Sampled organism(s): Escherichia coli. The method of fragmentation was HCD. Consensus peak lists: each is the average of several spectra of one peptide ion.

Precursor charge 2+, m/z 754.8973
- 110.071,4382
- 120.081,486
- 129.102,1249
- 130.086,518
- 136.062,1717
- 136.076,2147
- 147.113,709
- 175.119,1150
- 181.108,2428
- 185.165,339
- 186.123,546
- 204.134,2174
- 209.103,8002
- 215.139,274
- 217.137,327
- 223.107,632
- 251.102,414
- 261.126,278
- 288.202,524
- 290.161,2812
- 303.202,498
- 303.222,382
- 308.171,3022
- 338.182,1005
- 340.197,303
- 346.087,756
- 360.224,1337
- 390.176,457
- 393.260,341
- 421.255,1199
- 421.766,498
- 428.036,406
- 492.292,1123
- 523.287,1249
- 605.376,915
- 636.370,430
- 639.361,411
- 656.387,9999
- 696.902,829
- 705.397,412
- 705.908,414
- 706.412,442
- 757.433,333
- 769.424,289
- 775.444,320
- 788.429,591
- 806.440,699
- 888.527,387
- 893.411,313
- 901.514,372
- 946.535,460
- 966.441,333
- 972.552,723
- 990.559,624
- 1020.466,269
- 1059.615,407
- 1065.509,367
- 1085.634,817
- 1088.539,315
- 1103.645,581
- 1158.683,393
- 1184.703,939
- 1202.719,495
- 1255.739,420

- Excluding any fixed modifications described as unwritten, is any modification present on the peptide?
  Yes - phosphorylation on S8.

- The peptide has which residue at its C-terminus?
  K, that is, lysine.

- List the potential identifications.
  HAVIALTS(ph)IYGVGK
Est. probability: 95%

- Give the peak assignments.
  - imm. H, 110.07
- y1-H2O, 129.10
- y1-NH3, 130.09
- imm. Y, 136.08
- y1, 147.11
- a2, 181.11
- y2-H2O, 186.12
- y2, 204.13
- b2, 209.10
- LT internal, 215.14
- b3-H2O, 290.16
- y3, 303.20
- b3, 308.17
- y4, 360.22
- a4, 393.26
- b4, 421.26
- b5, 492.29
- y5, 523.29
- b6, 605.38
- y6, 636.37
- y7-H3PO4, 705.40
- parent-H3PO4++, 705.91
- parent-H3PO4++ isotope, 706.41
- b8-H3PO4, 775.44
- y8-H3PO4, 806.44
- b9-H3PO4, 888.53
- y10-H3PO4, 990.56
- y10, 1088.54
- y11-H3PO4, 1103.65
- y12-H3PO4, 1202.72

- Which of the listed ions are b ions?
  b2, b3, b4, b5 and b6.